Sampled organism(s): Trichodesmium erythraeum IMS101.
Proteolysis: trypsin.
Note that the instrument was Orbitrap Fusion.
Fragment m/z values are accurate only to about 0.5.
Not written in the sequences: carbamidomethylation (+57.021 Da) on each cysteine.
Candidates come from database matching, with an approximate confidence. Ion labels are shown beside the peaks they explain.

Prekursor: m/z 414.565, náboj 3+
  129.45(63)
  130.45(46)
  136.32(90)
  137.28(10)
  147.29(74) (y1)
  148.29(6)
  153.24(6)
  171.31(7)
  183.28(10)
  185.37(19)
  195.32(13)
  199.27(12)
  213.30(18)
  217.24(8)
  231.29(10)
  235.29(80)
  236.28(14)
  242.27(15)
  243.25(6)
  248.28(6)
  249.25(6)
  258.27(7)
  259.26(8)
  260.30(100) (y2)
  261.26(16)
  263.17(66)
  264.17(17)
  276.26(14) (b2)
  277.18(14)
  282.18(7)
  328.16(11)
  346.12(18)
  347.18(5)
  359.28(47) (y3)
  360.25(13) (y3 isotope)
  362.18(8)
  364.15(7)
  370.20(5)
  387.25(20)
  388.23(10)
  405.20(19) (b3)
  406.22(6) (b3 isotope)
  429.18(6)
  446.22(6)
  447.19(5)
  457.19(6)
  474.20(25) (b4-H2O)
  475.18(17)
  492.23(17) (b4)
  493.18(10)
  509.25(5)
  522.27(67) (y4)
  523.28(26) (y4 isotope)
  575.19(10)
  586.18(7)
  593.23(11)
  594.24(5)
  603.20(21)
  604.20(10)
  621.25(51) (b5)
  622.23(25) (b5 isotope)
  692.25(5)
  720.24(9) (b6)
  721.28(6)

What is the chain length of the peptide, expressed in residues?
Residues: 10.

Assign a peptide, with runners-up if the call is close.
KFESEVYVLK
Chance of being right: 99%

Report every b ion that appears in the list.
b2, b3, b4, b5 and b6.

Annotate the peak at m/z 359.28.
The peak at m/z 359.28 is assigned to y3, which represents the last 3 residues (VLK), charge 1+.

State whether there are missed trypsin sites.
1 altogether: after K1.